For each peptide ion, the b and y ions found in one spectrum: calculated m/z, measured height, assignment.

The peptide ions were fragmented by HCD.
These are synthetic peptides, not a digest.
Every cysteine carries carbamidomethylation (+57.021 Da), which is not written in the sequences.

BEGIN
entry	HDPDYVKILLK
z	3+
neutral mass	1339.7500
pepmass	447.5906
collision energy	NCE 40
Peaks
m=147.113 i=48 = y1+
m=187.144 i=2 = y3++
m=253.093 i=100 = b2+
m=260.197 i=20 = y2+
m=350.146 i=2 = b3+
m=373.281 i=13 = y3+
m=465.173 i=28 = b4+
m=484.745 i=5 = b8++
m=486.365 i=12 = y4+
m=614.460 i=12 = y5+
m=628.236 i=18 = b5+
m=727.305 i=20 = b6+
m=855.400 i=3 = b7+
END

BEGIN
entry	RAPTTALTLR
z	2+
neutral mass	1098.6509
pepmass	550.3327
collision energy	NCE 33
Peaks
m=175.119 i=100 = y1+
m=228.146 i=25 = b2+
m=288.203 i=7 = y2+
m=299.669 i=5 = b6++
m=356.211 i=6 = b7++
m=389.251 i=3 = y3+
m=406.735 i=15 = b8++
m=426.246 i=3 = b4+
m=436.764 i=19 = y8++
m=472.282 i=4 = y9++
m=502.335 i=5 = y4+
m=527.294 i=7 = b5+
m=573.372 i=7 = y5+
m=598.331 i=34 = b6+
m=674.420 i=12 = y6+
m=711.415 i=41 = b7+
m=775.467 i=11 = y7+
m=812.462 i=43 = b8+
m=872.520 i=85 = y8+
m=925.547 i=42 = b9+
m=943.557 i=78 = y9+
END

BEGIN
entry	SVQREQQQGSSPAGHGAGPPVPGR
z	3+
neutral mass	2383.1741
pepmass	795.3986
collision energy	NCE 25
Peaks
m=329.193 i=32 = y3+
m=472.757 i=13 = y10++
m=501.267 i=10 = y11++
m=525.314 i=6 = y5+
m=585.312 i=31 = y13++
m=622.367 i=20 = y6+
m=628.828 i=10 = y14++
m=679.389 i=21 = y7+
m=750.426 i=12 = y8+
m=789.374 i=100 = b15++
m=807.447 i=34 = y9+
m=817.885 i=14 = b16++
m=853.404 i=26 = b17++
m=881.914 i=23 = b18++
m=944.506 i=6 = y10+
m=1028.501 i=31 = b21++
m=1215.571 i=17 = b11+
END

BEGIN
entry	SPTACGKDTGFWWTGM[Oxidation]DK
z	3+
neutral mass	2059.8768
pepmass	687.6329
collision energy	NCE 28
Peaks
m=147.113 i=20 = y1+
m=185.092 i=22 = b2+
m=262.140 i=8 = y2+
m=286.140 i=8 = b3+
m=357.177 i=7 = b4+
m=377.165 i=8 = y6++
m=466.197 i=30 = y4+
m=470.205 i=13 = y7++
m=561.748 i=7 = b11++
m=567.244 i=85 = y5+
m=654.788 i=17 = b12++
m=753.324 i=100 = y6+
m=772.846 i=9 = y13++
m=852.861 i=36 = y14++
m=888.379 i=40 = y15++
m=938.903 i=49 = y16++
m=939.403 i=86 = y7+
m=975.420 i=20 = b10+
m=1086.471 i=5 = y8+
m=1122.488 i=45 = b11+
m=1143.493 i=6 = y9+
m=1244.541 i=4 = y10+
m=1308.568 i=13 = b12+
m=1359.567 i=7 = y11+
END

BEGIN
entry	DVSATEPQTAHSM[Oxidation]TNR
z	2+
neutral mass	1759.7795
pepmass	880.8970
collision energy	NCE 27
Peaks
m=175.119 i=1 = y1+
m=215.103 i=7 = b2+
m=289.162 i=1 = y2+
m=302.135 i=7 = b3+
m=373.172 i=4 = b4+
m=390.210 i=1 = y3+
m=474.219 i=9 = b5+
m=537.245 i=2 = y4+
m=579.770 i=65 = y10++
m=603.262 i=11 = b6+
m=624.277 i=13 = y5+
m=644.291 i=8 = y11++
m=694.815 i=16 = y12++
m=730.333 i=15 = y13++
m=761.336 i=19 = y6+
m=773.849 i=38 = y14++
m=823.384 i=16 = y15++
m=828.373 i=2 = b8+
m=832.373 i=12 = y7+
m=929.421 i=1 = b9+
m=933.421 i=10 = y8+
m=1000.458 i=2 = b10+
m=1061.479 i=4 = y9+
m=1137.517 i=7 = b11+
m=1158.532 i=100 = y10+
m=1224.549 i=1 = b12+
m=1287.575 i=15 = y11+
m=1371.584 i=2 = b13+
m=1388.622 i=14 = y12+
m=1459.659 i=2 = y13+
m=1546.691 i=2 = y14+
END

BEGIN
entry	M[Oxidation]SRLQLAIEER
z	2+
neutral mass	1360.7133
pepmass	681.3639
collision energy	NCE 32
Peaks
m=175.119 i=67 = y1+
m=235.075 i=4 = b2+
m=304.162 i=100 = y2+
m=316.663 i=3 = b5++
m=391.176 i=6 = b3+
m=408.723 i=5 = b7++
m=433.204 i=8 = y3+
m=546.288 i=13 = y4+
m=564.330 i=8 = y9++
m=607.846 i=20 = y10++
m=617.325 i=24 = y5+
m=730.409 i=20 = y6+
m=745.403 i=5 = b6+
m=816.440 i=13 = b7+
m=858.468 i=22 = y7+
m=929.524 i=13 = b8+
m=971.552 i=25 = y8+
m=1058.566 i=33 = b9+
m=1187.609 i=15 = b10+
END

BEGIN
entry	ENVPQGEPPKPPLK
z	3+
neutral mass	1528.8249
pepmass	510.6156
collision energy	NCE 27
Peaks
m=147.113 i=2 = y1+
m=244.093 i=21 = b2+
m=260.197 i=1 = y2+
m=340.229 i=1 = y6++
m=343.161 i=5 = b3+
m=357.250 i=1 = y3+
m=388.755 i=12 = y7++
m=454.302 i=6 = y4+
m=481.787 i=4 = y9++
m=545.816 i=7 = y10++
m=582.397 i=1 = y5+
m=594.343 i=100 = y11++
m=625.294 i=1 = b6+
m=643.877 i=8 = y12++
m=679.450 i=2 = y6+
m=700.898 i=1 = y13++
m=754.337 i=1 = b7+
m=776.503 i=18 = y7+
m=905.545 i=1 = y8+
m=962.567 i=7 = y9+
m=1090.625 i=1 = y10+
END

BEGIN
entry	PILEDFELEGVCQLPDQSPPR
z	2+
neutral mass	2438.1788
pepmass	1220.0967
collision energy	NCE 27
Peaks
m=211.144 i=16 = b2+
m=324.228 i=9 = b3+
m=369.224 i=43 = y3+
m=453.271 i=18 = b4+
m=456.257 i=14 = y4+
m=568.298 i=24 = b5+
m=584.315 i=17 = y5+
m=715.366 i=11 = b6+
m=796.395 i=100 = y7+
m=798.396 i=6 = y14++
m=844.409 i=27 = b7+
m=909.479 i=21 = y8+
m=957.493 i=21 = b8+
m=1037.537 i=11 = y9+
m=1086.535 i=21 = b9+
m=1143.557 i=13 = b10+
m=1197.568 i=47 = y10+
m=1242.625 i=11 = b11+
m=1296.636 i=7 = y11+
m=1353.658 i=50 = y12+
m=1482.701 i=26 = y13+
m=1530.714 i=5 = b13+
m=1595.785 i=11 = y14+
m=1643.799 i=12 = b14+
END

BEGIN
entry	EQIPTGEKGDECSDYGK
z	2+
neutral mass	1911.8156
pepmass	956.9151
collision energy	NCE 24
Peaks
m=147.113 i=2 = y1+
m=204.134 i=7 = y2+
m=258.108 i=33 = b2+
m=367.198 i=17 = y3+
m=371.193 i=10 = b3+
m=569.257 i=3 = y5+
m=729.287 i=4 = y6+
m=755.357 i=2 = b7+
m=771.822 i=100 = y14++
m=773.820 i=2 = b14++
m=828.365 i=26 = y15++
m=855.352 i=2 = b15++
m=858.330 i=8 = y7+
m=883.862 i=4 = b16++
m=892.394 i=7 = y16++
m=973.357 i=2 = y8+
m=1030.378 i=8 = y9+
m=1055.500 i=5 = b10+
m=1158.473 i=9 = y10+
m=1184.543 i=2 = b11+
m=1287.516 i=2 = y11+
m=1344.537 i=5 = y12+
m=1445.585 i=3 = y13+
m=1542.638 i=50 = y14+
m=1546.633 i=12 = b14+
m=1655.722 i=3 = y15+
m=1709.696 i=2 = b15+
END

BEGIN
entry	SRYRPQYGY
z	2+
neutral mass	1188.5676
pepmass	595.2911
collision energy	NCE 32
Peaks
m=182.081 i=75 = y1+
m=239.103 i=91 = y2+
m=244.140 i=29 = b2+
m=282.156 i=6 = b4++
m=330.682 i=22 = b5++
m=394.712 i=24 = b6++
m=402.166 i=27 = y3+
m=407.204 i=5 = b3+
m=476.243 i=12 = b7++
m=504.754 i=30 = b8++
m=530.225 i=4 = y4+
m=551.775 i=17 = y8++
m=563.305 i=34 = b4+
m=627.277 i=53 = y5+
m=660.358 i=15 = b5+
m=783.378 i=28 = y6+
m=788.416 i=2 = b6+
m=946.442 i=100 = y7+
END

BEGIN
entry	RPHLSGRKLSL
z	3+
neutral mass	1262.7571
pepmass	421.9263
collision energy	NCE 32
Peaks
m=110.071 i=26 = immonium H
m=132.102 i=40 = y1+
m=196.114 i=19 = b3++
m=219.134 i=23 = y2+
m=252.656 i=8 = b4++
m=254.161 i=70 = b2+
m=296.172 i=5 = b5++
m=380.737 i=8 = y7++
m=391.220 i=100 = b3+
m=402.733 i=5 = b7++
m=437.279 i=11 = y8++
m=466.780 i=33 = b8++
m=504.304 i=5 = b4+
m=505.809 i=34 = y9++
m=523.323 i=19 = b9++
m=554.335 i=11 = y10++
m=566.839 i=27 = b10++
m=673.436 i=23 = y6+
m=760.468 i=94 = y7+
m=873.552 i=29 = y8+
m=1010.611 i=4 = y9+
END